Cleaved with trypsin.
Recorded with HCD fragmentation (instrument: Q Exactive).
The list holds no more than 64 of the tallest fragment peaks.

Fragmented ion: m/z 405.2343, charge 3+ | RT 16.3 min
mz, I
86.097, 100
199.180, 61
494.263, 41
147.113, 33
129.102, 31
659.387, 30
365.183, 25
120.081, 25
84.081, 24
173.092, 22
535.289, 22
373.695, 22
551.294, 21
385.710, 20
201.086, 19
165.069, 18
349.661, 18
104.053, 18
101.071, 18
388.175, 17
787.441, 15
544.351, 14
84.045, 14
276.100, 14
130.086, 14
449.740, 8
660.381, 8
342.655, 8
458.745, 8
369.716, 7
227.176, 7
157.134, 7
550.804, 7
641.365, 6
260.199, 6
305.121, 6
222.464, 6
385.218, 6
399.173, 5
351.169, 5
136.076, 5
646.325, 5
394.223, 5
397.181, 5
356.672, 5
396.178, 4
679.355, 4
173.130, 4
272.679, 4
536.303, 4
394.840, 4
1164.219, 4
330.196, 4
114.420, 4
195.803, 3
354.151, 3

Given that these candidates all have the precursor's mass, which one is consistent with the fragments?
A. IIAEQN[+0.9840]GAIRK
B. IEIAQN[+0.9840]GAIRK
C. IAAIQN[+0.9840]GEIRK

A, i.e. IIAEQN[+0.9840]GAIRK.

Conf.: high, 99%
Peaks accounted for: [(84.045, "immonium E-H2O"), (84.081, "immonium K-NH3"), (86.097, "immonium L/I"), (101.071, "immonium Q"), (129.102, "y1-H2O"), (130.086, "y1-NH3"), (147.113, "y1"), (173.092, "int(AE-CO)"), (199.180, "a2"), (201.086, "int(AE)"), (227.176, "b2"), (272.679, "y5++"), (330.196, "y6++"), (385.710, "y7-NH3++"), (394.223, "y7++"), (449.740, "y8-H2O++"), (458.745, "y8++"), (494.263, "y9++"), (544.351, "y5"), (550.804, "y10++"), (659.387, "y6"), (787.441, "y7")]